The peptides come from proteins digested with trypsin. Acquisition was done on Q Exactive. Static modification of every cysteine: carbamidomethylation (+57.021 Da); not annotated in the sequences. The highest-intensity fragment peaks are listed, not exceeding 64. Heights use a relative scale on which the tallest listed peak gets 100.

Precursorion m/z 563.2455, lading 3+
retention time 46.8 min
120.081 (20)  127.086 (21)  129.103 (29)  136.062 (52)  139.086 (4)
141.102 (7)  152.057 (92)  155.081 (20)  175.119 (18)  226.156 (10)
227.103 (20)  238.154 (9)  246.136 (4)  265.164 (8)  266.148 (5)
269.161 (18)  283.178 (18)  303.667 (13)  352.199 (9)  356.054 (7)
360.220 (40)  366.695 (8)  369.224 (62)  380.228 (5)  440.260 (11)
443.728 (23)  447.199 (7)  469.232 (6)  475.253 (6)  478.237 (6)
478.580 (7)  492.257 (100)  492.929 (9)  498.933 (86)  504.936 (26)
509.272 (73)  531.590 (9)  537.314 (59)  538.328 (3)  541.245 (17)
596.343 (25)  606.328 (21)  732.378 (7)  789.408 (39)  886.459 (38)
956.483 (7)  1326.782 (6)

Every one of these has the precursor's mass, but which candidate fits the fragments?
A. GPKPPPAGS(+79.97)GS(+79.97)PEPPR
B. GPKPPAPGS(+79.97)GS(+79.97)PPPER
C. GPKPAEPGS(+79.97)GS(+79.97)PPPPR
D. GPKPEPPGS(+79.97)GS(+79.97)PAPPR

The answer is GPKPEPPGS(+79.97)GS(+79.97)PAPPR, option D. b and y ions with a match: 5 for A, 4 for B, 5 for C and 11 for D.

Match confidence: firm, 99%
Fragment matches:
a_2: 127.086
b_2: 155.081
y_1: 175.119
int. PK: 226.156
int. PE: 227.103
b_5-H2O++: 246.136
b_3-H2O: 265.164
b_3-NH3: 266.148
y_5++: 269.161
b_3: 283.178
b_6++: 303.667
y_3-NH3: 352.199
y_3: 369.224
b_4: 380.228
y_4: 440.260
b_10-H3PO4++: 443.728
b_5: 509.272
y_5: 537.314
y_11-H3PO4++: 541.245
b_6: 606.328